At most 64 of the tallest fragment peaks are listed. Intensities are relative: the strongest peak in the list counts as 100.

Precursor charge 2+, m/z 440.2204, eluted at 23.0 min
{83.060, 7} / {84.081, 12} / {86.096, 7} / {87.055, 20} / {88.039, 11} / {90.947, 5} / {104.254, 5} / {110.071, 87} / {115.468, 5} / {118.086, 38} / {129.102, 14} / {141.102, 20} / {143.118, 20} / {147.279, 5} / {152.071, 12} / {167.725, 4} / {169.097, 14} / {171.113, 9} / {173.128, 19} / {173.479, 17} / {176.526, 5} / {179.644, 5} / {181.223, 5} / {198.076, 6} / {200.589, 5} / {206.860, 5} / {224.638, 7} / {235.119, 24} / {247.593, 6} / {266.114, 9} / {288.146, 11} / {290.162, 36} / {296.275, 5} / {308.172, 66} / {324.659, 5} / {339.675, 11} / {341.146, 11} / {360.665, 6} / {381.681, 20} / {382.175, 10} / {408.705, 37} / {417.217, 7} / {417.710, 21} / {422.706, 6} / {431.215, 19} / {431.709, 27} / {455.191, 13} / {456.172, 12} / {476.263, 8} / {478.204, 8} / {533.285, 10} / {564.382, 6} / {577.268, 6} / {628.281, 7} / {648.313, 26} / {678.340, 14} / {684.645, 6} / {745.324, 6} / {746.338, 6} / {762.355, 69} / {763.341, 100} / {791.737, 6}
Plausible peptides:
1. AVHPAGDNV (confidence 0.99)
Molecular formula: C37H58N12O13
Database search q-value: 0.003
Source protein: Ribosome biogenesis protein BOP1 (BOP1, Q14137)
Position in protein: 627-635
Organism: Homo sapiens
Measured neutral mass: 878.426 Da
What each peak is: [(118.086, "y1"), (171.113, "b2"), (308.172, "b3"), (476.263, "b5"), (533.285, "b6"), (648.313, "b7"), (324.659, "b7++"), (762.355, "b8"), (381.681, "b8++"), (290.162, "b3-H2O"), (745.324, "b8-NH3"), (143.118, "a2"), (431.215, "p-H2O++"), (431.709, "p-NH3++"), (141.102, "internal PA-CO"), (169.097, "internal PA"), (235.119, "internal HP"), (341.146, "internal PAGD"), (455.191, "internal PAGDN"), (87.055, "imm. N"), (88.039, "imm. D"), (110.071, "imm. H")]

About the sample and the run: Species sampled: Homo sapiens. Sample conditions: run type: fraction series; strain: SK-N-MC expressing HLA-A*02:01; material: cells; health: Ewing sarcoma; treatment: interferon gamma; dose: 100 IU/mL; time: 24 h; extract: HLA class I peptides (bb7.2 immunoprecipitation); fraction: 8. These peptides were analyzed without prior protease digestion. The fragmentation method was HCD, and the measurements were made on Orbitrap Fusion.